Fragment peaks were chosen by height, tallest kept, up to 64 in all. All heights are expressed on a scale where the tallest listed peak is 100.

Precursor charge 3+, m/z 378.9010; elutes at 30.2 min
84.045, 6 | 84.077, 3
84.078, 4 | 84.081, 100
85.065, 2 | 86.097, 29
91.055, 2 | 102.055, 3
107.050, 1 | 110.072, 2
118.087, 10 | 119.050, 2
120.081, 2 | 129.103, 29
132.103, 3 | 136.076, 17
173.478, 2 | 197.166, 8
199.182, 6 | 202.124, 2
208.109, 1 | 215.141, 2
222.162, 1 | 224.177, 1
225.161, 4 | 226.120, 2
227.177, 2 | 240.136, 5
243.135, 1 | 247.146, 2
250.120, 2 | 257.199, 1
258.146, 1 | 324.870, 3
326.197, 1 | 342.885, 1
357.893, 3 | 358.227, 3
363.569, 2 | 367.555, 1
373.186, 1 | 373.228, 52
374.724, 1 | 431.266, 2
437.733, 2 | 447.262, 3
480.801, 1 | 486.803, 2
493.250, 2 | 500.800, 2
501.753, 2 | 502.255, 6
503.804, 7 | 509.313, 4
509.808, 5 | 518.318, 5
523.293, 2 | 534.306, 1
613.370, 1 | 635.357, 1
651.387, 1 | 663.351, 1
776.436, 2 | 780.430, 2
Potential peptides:
#1 KLLEKKNYV 0.99
Mods: none; Elemental formula: C53H91N13O14; Theoretical neutral mass: 1133.6808 Da; Precursor error: +0.3 ppm; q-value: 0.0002; Protein match: E3 ubiquitin-protein ligase TRIM33 (TRIM33, Q9UPN9); Residues: 329-337; Residues the ladder does not order: K6-Y8
Fragment ions:
- 84.081: Imm-K-17
- 373.228: parent-17^3
- 86.097: Imm-L/I
- 136.076: Imm-Y
- 118.087: y1
- 503.804: y8^2
- 84.045: Imm-E-18
- 225.161: b2-17
- 509.313: b8^2
- 102.055: Imm-E
- 447.262: y7^2
- 500.800: b8-17^2
- 780.430: y6
- 523.293: y4
- 326.197: y5^2
- 651.387: y5
- 224.177: b2-18
- 534.306: KKNY internal

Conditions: The sample was prepared from Homo sapiens. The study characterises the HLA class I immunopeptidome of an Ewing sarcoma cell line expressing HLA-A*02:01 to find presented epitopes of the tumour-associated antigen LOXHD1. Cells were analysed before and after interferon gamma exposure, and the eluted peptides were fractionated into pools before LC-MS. Experimental condition: run type: fraction series; strain: SK-N-MC expressing HLA-A*02:01; material: cells; health: Ewing sarcoma; treatment: interferon gamma; dose: 100 IU/mL; time: 24 h; extract: HLA class I peptides (bb7.2 immunoprecipitation); fraction: 3. No enzymatic digestion preceded the measurement of these peptides. The mass spectrometer used was Orbitrap Fusion, with HCD as the fragmentation method.